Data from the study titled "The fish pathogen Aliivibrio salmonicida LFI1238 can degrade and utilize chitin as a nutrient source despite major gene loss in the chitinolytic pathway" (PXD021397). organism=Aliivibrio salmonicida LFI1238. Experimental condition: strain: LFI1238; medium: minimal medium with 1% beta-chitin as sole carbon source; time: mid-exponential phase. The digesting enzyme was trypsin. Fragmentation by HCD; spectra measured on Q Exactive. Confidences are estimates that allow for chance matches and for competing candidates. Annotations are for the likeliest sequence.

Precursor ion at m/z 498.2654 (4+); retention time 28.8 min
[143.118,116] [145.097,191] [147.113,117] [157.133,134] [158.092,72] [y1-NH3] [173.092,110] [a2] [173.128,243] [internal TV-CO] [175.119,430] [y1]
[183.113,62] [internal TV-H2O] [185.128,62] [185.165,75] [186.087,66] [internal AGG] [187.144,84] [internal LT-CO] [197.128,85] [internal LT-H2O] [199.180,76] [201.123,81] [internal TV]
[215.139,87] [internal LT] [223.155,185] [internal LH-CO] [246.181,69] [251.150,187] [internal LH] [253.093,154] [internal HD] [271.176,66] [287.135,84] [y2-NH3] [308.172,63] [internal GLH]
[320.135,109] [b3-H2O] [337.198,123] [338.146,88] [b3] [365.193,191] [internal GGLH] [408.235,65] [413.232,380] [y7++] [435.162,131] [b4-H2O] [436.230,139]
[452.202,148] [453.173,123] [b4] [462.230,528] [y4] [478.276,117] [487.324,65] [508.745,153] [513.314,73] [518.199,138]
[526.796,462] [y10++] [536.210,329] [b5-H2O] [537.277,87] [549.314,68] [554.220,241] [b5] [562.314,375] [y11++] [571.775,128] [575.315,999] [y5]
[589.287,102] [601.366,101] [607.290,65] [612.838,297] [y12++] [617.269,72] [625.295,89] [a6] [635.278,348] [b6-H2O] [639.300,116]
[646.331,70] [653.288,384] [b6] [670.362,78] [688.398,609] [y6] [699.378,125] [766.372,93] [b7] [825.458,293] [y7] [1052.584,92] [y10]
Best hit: EAHDTVLTAGGLHIIGTER
Confidence: confident, 99%
Mods: none
Chemical formula: C85H140N26O29
Share of listed intensity explained: 73%
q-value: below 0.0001
Protein's organism: Aliivibrio salmonicida
Order not fixed by the main ion series: E1-H3, G10-L12, G16-E18